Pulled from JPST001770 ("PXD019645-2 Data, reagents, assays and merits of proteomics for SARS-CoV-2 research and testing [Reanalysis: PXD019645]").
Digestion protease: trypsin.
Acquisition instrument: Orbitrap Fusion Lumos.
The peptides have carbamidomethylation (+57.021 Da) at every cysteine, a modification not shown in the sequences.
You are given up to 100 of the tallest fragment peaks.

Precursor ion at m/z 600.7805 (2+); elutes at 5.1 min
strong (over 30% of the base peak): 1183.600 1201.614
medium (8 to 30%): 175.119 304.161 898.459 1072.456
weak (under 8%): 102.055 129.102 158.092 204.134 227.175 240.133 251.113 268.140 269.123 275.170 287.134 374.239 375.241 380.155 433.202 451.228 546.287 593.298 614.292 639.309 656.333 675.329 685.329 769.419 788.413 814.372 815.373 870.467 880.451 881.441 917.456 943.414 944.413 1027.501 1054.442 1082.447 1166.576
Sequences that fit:
- KEEEAYFER, firm
Modifications: none
Elemental formula: C53H77N13O19
Calculated mass: 1199.5459 Da
Share of listed intensity explained: 21%
Bonds covered: 8 of 8
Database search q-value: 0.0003
Precursor neutral mass: 1199.546 Da
Residues the ladder does not order: none
Annotated peaks:
m/z 175.119: y1+
m/z 304.161: y2+
m/z 451.228: y3+
m/z 614.292: y4+
m/z 685.329: y5+
m/z 814.372: y6+
m/z 943.414: y7+
m/z 1072.456: y8+
m/z 158.092: y1-NH3+
m/z 287.134: y2-NH3+
m/z 1054.442: y8-H2O+
m/z 240.133: b2-H2O+
m/z 102.055: imm. E